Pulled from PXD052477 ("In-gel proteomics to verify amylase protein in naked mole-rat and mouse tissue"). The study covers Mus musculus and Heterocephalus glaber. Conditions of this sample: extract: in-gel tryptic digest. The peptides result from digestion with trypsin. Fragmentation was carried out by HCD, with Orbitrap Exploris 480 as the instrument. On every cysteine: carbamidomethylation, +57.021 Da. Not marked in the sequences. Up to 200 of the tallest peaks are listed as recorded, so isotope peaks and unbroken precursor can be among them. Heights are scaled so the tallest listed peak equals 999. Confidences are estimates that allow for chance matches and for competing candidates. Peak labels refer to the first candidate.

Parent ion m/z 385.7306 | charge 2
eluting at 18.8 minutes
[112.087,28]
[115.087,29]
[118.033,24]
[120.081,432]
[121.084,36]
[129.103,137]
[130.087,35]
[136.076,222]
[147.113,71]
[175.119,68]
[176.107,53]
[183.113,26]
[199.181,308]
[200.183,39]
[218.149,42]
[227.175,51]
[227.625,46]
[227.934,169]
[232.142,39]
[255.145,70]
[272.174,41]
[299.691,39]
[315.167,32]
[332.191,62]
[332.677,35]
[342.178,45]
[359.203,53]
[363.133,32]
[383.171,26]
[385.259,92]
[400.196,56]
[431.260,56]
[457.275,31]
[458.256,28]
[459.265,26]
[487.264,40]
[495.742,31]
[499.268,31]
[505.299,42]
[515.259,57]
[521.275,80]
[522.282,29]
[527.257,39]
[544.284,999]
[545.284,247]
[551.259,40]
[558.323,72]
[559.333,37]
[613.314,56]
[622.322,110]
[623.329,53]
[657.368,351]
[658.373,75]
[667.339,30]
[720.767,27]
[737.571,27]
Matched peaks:
m/z 175.119: y1 +R
m/z 272.174: y2 +P
m/z 359.203: y3 +S
m/z 487.264: y4 +Q
m/z 544.284: y5 +G
m/z 657.368: y6 +L
m/z 227.175: b2 +LL
m/z 255.145: y2-NH3
m/z 342.178: y3-NH3
m/z 527.257: y5-NH3
m/z 199.181: a2
m/z 112.087: immonium R-NH3
m/z 200.183: a2 isotope
m/z 545.284: y5 isotope
m/z 658.373: y6 isotope
Rank 1: LLGQSPR
Confidence in the match: very high
Also possible: none in contention
Mods: none
Molecular formula: C33H59N11O10
Monoisotopic mass: 769.4446 Da
Mass error: +2.6 ppm
Intensity explained: 49%
Backbone bonds with an ion: 6 of 6
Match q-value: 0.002
Measured neutral mass: 769.447 Da